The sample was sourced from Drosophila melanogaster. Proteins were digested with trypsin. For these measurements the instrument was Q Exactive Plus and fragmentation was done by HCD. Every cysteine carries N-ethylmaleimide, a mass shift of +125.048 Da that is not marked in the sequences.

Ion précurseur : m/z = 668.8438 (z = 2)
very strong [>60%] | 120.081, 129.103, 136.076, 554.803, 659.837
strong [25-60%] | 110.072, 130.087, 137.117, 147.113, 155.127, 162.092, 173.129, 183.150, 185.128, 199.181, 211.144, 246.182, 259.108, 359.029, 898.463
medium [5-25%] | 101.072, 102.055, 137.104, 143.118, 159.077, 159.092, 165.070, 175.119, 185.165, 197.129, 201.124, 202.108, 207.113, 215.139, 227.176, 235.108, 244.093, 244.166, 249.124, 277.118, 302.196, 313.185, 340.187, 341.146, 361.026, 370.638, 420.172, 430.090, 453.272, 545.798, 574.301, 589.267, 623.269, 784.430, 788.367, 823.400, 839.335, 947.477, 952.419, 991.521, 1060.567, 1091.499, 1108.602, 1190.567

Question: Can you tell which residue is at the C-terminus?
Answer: Residue: lysine (K).

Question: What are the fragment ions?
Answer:
m/z 147.113: y1
m/z 246.182: y2
m/z 947.477: y8
m/z 1060.567: y9
m/z 574.301: y10++
m/z 277.118: b2
m/z 1091.499: b9
m/z 1190.567: b10
m/z 129.103: y1-H2O
m/z 130.087: y1-NH3
m/z 259.108: b2-H2O
m/z 162.092: a1
m/z 249.124: a2
m/z 659.837: precursor-H2O++
m/z 102.055: E immonium
m/z 120.081: F immonium

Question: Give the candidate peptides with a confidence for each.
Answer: (ac)-FSLDVSRDEVK (prob. 0.85)

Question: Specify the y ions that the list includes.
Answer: y1, y2, y8, y9 and y10.

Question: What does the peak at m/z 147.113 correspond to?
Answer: The ion y1 accounts for m/z 147.113: the last residue (K), charge 1+.